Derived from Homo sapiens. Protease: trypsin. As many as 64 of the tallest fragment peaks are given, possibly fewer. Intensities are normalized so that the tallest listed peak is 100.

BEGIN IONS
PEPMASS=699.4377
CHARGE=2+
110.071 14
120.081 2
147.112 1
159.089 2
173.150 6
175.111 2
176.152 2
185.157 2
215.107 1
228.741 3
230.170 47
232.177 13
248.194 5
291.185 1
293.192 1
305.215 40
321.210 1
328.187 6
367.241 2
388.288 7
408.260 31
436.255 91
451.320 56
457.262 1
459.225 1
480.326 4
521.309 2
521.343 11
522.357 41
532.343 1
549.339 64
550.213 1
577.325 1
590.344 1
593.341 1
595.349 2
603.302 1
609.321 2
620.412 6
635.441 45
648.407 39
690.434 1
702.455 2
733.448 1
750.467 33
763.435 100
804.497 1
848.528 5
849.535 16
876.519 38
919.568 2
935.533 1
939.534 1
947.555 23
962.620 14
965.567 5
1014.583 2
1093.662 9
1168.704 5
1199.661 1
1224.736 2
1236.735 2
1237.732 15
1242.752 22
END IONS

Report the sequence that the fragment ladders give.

Converting the precursor at m/z 699.4377 (2+) to neutral mass gives 1396.861 Da.

y ions read from the C-terminal end; the starting point is water plus a proton (19.018):
y1 451.320: +432.302 = K(+304.21)
y2 522.357: +71.037 = A
y3 635.441: +113.084 = L/I
y4 750.467: +115.026 = D
y5 849.535: +99.068 = V
y6 962.620: +113.085 = L/I
Final y -> MH+: 435.25 = M with the terminal +304.21

b series (read from the N-terminus; start 1.007, a proton):
b1 436.255: +435.248 = M with the terminal +304.21
b2 549.339: +113.084 = L/I
b3 648.407: +99.068 = V
b4 763.435: +115.028 = D
b5 876.519: +113.084 = L/I
b6 947.555: +71.036 = A
From the final b ion to the full peptide (MH+, water subtracted): 432.30 = K(+304.21)

The match is [+304.2071]-MLVDLAK[+304.2071] (calculated mass 1396.861 Da). Note that the steps do not separate L from I.

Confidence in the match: 99%
Assigned peaks:
763.435 b4
436.255 b1
549.339 b2
451.320 y1
635.441 y3
522.357 y2
305.215 whole tag
648.407 b3
876.519 b5
750.467 y4
408.260 a1
947.555 b6
849.535 y5
962.620 y6
521.343 a2
328.187 int(LVD)
620.412 a3
848.528 a5
690.434 precursor-H2O 2+
733.448 y4-NH3